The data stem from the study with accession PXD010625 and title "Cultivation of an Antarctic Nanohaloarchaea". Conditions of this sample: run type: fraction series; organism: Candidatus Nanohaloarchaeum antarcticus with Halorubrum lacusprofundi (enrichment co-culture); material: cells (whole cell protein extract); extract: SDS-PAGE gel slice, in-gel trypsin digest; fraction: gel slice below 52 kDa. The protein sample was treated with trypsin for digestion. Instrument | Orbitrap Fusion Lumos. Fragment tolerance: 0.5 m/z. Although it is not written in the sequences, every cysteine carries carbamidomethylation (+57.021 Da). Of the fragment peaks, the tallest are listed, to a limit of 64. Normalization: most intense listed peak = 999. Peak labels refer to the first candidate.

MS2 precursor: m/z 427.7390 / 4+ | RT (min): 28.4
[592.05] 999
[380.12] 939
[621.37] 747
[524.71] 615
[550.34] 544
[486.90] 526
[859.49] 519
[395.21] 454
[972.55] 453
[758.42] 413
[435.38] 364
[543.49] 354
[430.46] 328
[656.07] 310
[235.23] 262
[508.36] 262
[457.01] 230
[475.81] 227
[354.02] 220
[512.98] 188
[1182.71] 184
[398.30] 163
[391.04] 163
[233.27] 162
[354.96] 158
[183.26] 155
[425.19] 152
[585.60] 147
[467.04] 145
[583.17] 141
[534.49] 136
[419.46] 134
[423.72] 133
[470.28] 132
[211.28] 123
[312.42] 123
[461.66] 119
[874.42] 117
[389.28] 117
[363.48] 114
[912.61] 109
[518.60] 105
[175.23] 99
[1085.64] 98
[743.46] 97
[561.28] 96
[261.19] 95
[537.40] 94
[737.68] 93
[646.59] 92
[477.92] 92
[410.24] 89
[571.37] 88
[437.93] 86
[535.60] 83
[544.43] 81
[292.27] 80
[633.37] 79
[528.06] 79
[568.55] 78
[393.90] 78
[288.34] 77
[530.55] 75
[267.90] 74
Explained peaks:
175.23: y1
235.23: b2
288.34: y2
312.42: b5++
363.48: b9+++
380.12: b3-H2O or y6++
395.21: y10+++
398.30: b3
425.19: b7++ or b11+++
430.46: y7++
435.38: y3
437.93: y11+++
467.04: b8-H2O++
475.81: b8++
477.92: y8-H2O++
486.90: y8++
508.36: b4-H2O
524.71: y13+++
534.49: y9-H2O++
543.49: y9++
550.34: y4
592.05: y10++
621.37: y5
656.07: y11++
737.68: y12++
758.42: y6
859.49: y7
972.55: y8
1085.64: y9
1182.71: y10
Leading candidate: HPYKPILTHADFLR, near certain
Modified residues: none | Formula: C81H122N22O19 | Theoretical neutral mass: 1706.9257 Da | Precursor mass error: +0.7 ppm | Precursor neutral mass: 1706.927 Da